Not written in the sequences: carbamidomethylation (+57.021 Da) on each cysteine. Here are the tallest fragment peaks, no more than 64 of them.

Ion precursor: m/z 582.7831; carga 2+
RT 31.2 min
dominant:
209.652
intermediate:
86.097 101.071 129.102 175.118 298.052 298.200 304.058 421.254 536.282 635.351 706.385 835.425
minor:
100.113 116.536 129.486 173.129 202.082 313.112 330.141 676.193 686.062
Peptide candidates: {"SNQEAVDFVR": "99%"}
Chemical formula: C49H77N15O18 | Precursor mass error: -4.7 ppm | Intensity explained: 40% | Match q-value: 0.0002 | Protein: protein-serine/threonine phosphatase (TGME49_232340, S8F5Y7) | Location: 449-458 | Species: Toxoplasma gondii
Peak labels: 175.12 [y1] | 421.25 [y3] | 536.28 [y4] | 635.35 [y5] | 706.39 [y6] | 835.43 [y7] | 202.08 [b2] | 330.14 [b3] | 313.11 [b3-NH3] | 101.07 [imm. Q]

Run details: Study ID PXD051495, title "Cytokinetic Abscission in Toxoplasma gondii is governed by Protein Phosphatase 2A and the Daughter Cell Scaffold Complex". The biological material was derived from Toxoplasma gondii. Enzyme used for proteolysis: trypsin. The mass spectrometer was Q Exactive HF.